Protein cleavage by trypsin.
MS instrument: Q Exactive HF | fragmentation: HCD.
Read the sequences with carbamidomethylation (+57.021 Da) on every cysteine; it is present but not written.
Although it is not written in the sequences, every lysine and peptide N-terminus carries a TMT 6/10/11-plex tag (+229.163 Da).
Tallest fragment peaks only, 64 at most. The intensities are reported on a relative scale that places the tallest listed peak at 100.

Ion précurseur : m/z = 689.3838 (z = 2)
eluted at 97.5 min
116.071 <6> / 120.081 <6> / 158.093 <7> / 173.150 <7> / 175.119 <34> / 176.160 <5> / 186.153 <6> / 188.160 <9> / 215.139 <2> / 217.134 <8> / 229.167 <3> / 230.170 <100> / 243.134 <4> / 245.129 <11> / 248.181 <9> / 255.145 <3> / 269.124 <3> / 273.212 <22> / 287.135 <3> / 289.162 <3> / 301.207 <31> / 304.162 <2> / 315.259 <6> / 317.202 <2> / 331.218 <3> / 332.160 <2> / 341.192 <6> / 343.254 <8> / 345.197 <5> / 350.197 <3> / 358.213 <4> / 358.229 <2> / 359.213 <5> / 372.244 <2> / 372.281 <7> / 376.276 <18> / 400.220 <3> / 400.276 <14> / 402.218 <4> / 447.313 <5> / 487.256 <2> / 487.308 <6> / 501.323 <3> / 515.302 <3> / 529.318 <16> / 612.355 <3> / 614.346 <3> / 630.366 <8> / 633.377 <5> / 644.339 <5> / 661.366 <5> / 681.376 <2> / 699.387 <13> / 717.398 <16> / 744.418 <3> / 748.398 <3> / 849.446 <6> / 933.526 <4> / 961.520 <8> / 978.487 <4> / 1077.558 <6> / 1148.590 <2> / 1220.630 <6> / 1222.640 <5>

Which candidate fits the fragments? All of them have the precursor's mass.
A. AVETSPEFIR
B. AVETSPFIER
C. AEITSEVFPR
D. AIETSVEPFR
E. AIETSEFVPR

B, which is AVETSPFIER.

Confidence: almost certain
Peak identities: 175.119: y1 +R; 304.162: y2 +E; 661.366: y5 +PFI; 748.398: y6 +S; 849.446: y7 +T; 978.487: y8 +E; 1077.558: y9 +V; 301.207: b1 +A; 400.276: b2 +V; 529.318: b3 +E; 630.366: b4 +T; 717.398: b5 +S; 961.520: b7 +PF; 158.093: y1-17; 287.135: y2-17; 400.220: y3-17; 644.339: y5-17; 612.355: b4-18; 699.387: b5-18; 273.212: a1; 372.281: a2; 501.323: a3; 933.526: a7; 215.139: IE-28 internal; 217.134: PF-28 internal; 243.134: IE internal; 245.129: PF internal; 332.160: SPF internal; 358.213: PFI internal; 487.256: PFIE internal; 120.081: F immonium; 230.170: tag ion